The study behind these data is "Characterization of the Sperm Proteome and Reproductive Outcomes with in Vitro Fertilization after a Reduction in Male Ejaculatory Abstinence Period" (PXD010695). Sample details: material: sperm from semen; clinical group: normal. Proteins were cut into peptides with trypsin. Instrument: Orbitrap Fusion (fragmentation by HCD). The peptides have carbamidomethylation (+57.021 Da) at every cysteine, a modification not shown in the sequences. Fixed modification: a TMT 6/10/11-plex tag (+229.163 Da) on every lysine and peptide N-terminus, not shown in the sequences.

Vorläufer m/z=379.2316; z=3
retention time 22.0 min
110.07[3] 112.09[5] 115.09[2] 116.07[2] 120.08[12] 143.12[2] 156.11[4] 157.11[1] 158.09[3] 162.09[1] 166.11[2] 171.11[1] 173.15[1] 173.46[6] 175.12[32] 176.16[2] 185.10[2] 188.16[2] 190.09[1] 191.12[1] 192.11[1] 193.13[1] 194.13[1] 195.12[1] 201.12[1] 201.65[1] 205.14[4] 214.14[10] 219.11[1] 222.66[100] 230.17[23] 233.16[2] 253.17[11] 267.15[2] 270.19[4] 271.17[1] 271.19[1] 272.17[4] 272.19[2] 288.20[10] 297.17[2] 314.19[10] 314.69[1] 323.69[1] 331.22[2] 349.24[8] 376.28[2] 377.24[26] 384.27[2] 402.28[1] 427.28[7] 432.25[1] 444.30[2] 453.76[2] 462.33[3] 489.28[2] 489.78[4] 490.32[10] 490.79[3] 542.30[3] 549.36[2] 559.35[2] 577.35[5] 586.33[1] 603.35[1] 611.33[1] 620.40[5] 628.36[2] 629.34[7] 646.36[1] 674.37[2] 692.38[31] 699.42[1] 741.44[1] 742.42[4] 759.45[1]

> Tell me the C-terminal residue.
R, that is, arginine.

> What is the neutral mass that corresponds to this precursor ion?
1134.673 Da, which is the difference m/z − 1.00728 multiplied by 3.

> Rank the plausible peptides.
FLSDLRR (prob. 99%)

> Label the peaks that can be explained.
112.09: imm(R-NH3); 120.08: imm(F); 157.11: y1-H2O; 158.09: y1-NH3; 166.11: y2++; 175.12: y1; 201.12: internal LS; 214.14: y3-NH3++; 222.66: y3++; 230.17: whole tag; 270.19: internal LR; 314.19: y2-NH3; 323.69: y5++; 331.22: y2; 349.24: a1; 377.24: b1; 427.28: y3-NH3; 444.30: y3; 462.33: a2; 490.32: b2; 542.30: y4-NH3; 549.36: a3; 559.35: b3-H2O; 577.35: b3; 629.34: y5-NH3; 646.36: y5; 674.37: b4-H2O; 692.38: b4; 741.44: y6-H2O; 742.42: y6-NH3; 759.45: y6

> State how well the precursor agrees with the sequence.
The calculated m/z equals 379.2310; accordingly, the error equals +1.5 ppm.

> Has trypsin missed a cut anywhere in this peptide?
After R6; 1 in total.

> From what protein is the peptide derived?
E3 ubiquitin-protein ligase RNF213 (RNF213, Q63HN8), residues 2432 to 2438 (other genes whose proteins hold it: 1).

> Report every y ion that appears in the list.
y1, y2, y3, y5 and y6.